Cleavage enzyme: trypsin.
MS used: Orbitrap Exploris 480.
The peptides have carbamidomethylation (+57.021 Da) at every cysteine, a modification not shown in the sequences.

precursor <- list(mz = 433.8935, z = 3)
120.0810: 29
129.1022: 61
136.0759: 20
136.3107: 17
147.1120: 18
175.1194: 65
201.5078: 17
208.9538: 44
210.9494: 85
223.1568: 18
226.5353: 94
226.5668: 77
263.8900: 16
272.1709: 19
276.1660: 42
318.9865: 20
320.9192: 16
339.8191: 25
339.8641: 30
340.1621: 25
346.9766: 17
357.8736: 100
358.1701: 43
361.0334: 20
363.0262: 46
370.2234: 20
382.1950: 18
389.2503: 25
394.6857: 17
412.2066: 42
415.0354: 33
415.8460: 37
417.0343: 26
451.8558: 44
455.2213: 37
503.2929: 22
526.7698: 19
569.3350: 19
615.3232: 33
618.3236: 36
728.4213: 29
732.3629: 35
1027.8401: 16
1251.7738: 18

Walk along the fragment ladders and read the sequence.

Precursor record: m/z 433.8935 | charge 3+ | neutral mass 1298.659 Da.

y series | from C-terminus | start H2O + H+ (19.018):
y1 175.1194: +156.1016 = R
y2 276.1660: +101.0466 = T
y3 389.2503: +113.0843 = L/I
y4 503.2929: +114.0426 = N
y5 618.3236: +115.0307 = D
y6 732.3629: +114.0393 = N
Taking the last y ion from MH+ leaves 567.30 = a gap of unknown composition

Reading the b ions from the N-terminus, with a proton (1.007) as the start:
b? 358.1701: +357.1628 = a gap of unknown composition
b? 455.2213: +97.0512 = P

Given the precursor mass, the b ion at 455.2213 and the y ion at 732.3629 break bonds that are 113.09 apart: L/I

The steps fix {357.1628}PLNDNLTR, where a mass stands for residues that they leave open. L is written for L/I.

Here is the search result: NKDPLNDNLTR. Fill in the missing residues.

357.1628: NKD, 357.165 by calculation
Peptide mass: 1298.658 Da (calculated).

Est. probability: 0.99
Peaks accounted for: 175.1194 y1, 276.1660 y2, 340.1621 b3-H2O, 358.1701 b3, 389.2503 y3, 455.2213 b4, 503.2929 y4, 618.3236 y5, 732.3629 y6